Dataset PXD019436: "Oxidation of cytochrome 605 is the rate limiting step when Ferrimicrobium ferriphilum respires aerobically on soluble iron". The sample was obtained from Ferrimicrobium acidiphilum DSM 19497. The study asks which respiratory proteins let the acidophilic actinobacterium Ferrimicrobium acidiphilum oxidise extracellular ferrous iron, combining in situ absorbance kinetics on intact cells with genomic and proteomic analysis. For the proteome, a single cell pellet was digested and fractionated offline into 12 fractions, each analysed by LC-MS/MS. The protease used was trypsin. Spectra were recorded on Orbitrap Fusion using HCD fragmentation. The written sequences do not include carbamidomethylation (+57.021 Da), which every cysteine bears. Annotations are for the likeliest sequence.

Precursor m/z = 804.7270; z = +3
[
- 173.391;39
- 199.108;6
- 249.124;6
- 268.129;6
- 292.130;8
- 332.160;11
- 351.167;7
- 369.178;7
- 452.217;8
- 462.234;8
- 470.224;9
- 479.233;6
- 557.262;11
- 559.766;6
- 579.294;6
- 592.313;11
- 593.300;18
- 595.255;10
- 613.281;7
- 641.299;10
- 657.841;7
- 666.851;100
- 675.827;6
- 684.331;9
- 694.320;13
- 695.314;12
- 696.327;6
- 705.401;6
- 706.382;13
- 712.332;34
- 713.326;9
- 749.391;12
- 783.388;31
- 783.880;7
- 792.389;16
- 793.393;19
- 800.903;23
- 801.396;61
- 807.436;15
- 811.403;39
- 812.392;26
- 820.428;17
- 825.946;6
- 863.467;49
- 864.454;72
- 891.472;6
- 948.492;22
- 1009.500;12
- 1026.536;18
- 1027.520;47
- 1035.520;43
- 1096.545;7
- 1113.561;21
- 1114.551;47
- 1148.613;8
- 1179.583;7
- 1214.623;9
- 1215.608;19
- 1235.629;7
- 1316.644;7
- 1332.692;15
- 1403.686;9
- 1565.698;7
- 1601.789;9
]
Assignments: 593.30: y5, 706.38: y6, 807.44: y7, 864.45: y8, 1027.52: y9, 1114.55: y10, 1215.61: y11, 1316.64: y12, 1403.69: y13, 1601.79: y15, 801.40: y15^2+, 1113.56: y20^2+, 641.30: b5, 712.33: b6, 811.40: b7, 1009.50: b9, 1096.55: b10, 792.39: y15-H2O^2+, 332.16: b3-H2O, 694.32: b6-H2O, 695.31: b6-NH3, 793.39: b7-H2O, 1179.58: b11-H2O, 199.11: int(PT), 292.13: int(YQ)
Proposed peptide: VSYYQAVPTSTTSYGTIIN[Deamidated]SMK
Probability correct: 65%
Observed mass: 2411.159 Da